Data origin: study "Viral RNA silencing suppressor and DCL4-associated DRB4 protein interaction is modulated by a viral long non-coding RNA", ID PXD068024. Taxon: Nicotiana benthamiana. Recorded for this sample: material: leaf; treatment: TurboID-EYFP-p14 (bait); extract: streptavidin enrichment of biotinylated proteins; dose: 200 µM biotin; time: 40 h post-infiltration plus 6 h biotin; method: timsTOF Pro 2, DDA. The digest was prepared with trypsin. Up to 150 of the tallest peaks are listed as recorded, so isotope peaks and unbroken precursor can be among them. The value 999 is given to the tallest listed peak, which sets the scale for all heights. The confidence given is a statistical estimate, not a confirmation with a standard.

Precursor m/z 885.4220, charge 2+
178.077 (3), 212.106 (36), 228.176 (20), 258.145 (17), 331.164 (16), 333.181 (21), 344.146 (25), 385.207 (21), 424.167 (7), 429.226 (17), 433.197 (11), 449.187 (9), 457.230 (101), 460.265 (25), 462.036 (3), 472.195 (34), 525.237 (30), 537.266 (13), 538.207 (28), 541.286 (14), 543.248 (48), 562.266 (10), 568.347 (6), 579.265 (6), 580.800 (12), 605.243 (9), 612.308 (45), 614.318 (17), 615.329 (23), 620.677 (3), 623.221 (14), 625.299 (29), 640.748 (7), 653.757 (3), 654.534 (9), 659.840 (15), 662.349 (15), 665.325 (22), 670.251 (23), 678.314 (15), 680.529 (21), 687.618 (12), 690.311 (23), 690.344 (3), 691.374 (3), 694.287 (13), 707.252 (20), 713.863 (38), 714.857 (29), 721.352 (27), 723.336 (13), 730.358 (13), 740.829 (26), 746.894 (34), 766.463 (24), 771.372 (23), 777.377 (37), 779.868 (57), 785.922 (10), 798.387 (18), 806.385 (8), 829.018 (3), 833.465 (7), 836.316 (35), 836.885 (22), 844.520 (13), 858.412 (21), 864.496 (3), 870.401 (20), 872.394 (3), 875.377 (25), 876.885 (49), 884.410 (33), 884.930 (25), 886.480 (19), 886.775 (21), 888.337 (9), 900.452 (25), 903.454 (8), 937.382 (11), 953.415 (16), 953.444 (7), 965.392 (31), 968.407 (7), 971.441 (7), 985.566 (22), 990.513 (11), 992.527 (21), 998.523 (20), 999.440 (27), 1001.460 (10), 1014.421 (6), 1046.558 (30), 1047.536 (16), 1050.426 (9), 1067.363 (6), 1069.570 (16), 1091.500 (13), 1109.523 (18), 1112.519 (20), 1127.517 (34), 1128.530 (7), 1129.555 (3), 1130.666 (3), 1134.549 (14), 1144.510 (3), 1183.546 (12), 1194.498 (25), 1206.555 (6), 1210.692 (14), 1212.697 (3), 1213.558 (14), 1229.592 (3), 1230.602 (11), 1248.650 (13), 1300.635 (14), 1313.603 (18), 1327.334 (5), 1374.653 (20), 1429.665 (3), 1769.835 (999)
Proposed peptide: VEDLWKEFSSTDSAR, 0.90
PTMs: none | Formula: C77H116N20O28 | Precursor mass error: +1.5 ppm | Intensity explained: 45% | Bonds covered: 8 of 14 | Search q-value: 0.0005 | Neutral mass: 1768.829 Da | Residues whose order the peaks leave open: V1-E2, S10-R15
Peak identities: y7 (723.336), y8 (870.401), y9 (999.440), y10 (1127.517), y11 (1313.603), y12++ (713.863), y13++ (771.372), b3 (344.146), b4 (457.230), b7 (900.452), b8 (1047.536), b9 (1134.549), y10-H2O (1109.523), b5-H2O (625.299), precursor (1769.835), y10 M+1 (1128.530)
Likely also present: DVQEAC[+57.0215]AFETYTLPK, 2+, precursor 886.41. Ions: y8 (998.523), b9 (1050.426), y10 (1229.592), y11 (1300.635), y12 (1429.665)